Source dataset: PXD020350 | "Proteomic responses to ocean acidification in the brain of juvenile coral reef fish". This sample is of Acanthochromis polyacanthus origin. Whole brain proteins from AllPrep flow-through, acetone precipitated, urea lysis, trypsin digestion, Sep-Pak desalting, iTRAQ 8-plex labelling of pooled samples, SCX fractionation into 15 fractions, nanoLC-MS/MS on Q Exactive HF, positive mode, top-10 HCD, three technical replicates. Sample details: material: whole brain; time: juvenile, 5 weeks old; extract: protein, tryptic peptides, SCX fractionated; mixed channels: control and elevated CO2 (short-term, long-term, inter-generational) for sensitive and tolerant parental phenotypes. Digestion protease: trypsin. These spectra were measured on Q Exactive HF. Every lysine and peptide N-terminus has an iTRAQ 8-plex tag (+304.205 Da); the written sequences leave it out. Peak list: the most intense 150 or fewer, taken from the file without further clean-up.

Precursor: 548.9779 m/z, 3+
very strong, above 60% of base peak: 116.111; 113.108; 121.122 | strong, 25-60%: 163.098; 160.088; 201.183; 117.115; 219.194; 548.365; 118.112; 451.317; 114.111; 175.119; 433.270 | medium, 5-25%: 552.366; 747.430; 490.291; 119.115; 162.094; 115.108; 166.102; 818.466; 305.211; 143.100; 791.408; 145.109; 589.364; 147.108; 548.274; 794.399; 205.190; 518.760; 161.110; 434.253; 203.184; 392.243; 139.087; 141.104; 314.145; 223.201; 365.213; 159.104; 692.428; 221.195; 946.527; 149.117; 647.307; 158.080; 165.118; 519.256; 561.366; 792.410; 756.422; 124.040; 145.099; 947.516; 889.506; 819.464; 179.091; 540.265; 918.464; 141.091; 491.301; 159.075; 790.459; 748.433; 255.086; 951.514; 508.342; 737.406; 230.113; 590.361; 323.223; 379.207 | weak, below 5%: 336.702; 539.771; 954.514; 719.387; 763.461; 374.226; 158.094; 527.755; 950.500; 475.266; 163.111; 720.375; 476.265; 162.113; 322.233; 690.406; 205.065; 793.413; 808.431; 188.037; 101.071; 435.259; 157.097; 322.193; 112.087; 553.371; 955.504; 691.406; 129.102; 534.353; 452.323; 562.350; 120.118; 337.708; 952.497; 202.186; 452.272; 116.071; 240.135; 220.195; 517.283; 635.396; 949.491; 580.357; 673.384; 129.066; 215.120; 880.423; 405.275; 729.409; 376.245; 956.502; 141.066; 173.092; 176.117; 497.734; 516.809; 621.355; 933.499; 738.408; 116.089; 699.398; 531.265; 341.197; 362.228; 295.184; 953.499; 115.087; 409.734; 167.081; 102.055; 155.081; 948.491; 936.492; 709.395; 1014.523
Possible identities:
  QGVTGAAGM[Oxidation]TK | 99%
PTMs: oxidation on M9
Intensity explained: 44%
Bonds covered: 10 of 10
Source protein: Synuclein alpha (A0A3Q1FHS4)
Location: 24-34
Order taken from the database: none
Labelled peaks: 101.071: imm. Q, 113.108: reporter, 114.111: reporter, 115.108: reporter, 116.111: reporter, 117.115: reporter, 118.112: reporter, 119.115: reporter, 120.118: reporter, 121.122: reporter, 230.113: TGA internal, 305.211: whole tag, 341.197: y3-H2O++, 405.275: a1, 433.270: b1, 451.317: y1, 452.323: y1 13C, 490.291: b2, 534.353: y2-H2O, 552.366: y2, 553.371: y2 13C, 561.366: a3, 589.364: b3, 590.361: b3 13C, 673.384: b4-NH3, 690.406: b4, 692.428: y4-CH4SO, 699.398: y3, 738.408: y4-H2O, 747.430: b5, 748.433: b5 13C, 756.422: y4, 763.461: y5-CH4SO, 818.466: b6, 819.464: b6 13C, 889.506: b7, 946.527: b8